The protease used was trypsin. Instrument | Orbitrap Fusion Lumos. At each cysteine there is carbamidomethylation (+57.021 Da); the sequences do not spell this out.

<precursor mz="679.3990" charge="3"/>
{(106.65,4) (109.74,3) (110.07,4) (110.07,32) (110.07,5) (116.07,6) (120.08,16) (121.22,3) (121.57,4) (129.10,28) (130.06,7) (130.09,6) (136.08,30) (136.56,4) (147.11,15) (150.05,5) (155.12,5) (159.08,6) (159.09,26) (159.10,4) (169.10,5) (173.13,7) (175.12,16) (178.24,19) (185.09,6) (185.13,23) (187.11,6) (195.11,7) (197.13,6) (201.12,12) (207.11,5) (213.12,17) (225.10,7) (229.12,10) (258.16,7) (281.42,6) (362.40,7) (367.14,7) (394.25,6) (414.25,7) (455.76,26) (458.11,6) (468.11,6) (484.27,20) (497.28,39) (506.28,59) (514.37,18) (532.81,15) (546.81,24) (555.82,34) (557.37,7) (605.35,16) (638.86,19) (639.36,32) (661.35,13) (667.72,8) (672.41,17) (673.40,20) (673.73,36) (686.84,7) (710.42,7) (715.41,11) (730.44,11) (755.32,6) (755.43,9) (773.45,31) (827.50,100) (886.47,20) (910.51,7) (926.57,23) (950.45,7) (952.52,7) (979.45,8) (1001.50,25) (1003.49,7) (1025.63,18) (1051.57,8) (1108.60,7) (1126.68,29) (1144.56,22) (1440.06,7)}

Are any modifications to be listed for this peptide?
No modification to report.

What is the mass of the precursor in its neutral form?
That works out to 2035.175 Da: (m/z − 1.00728) × 3.

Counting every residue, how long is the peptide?
Length: 18 residues.

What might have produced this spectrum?
RVTTTLTHTVVPTDILIR
ID confidence: 0.99

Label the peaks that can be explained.
y1 175.12, y4 514.37, y6 730.44, y7 827.50, y7^2 414.25, y8 926.57, y9 1025.63, y10 1126.68, b6 672.41, b7 773.45, b8 910.51, b8^2 455.76, b9^2 506.28, b10^2 555.82, b11^2 605.35, b2-17^2 120.08, b7-18 755.43, b9-18^2 497.28, b10-18^2 546.81, parent-18^3 673.40, parent-17^3 673.73, int(VT-28) 173.13, int(VP) 197.13, int(VT) 201.12, int(DI) 229.12, immonium H 110.07

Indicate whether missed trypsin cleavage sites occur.
The chain stayed uncut after R1, which makes 1.

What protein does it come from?
Peptidase M64 (CUB97_10805, A0A2G9IDQ5), residues 136 to 153; it is shared, with other genes numbering 11.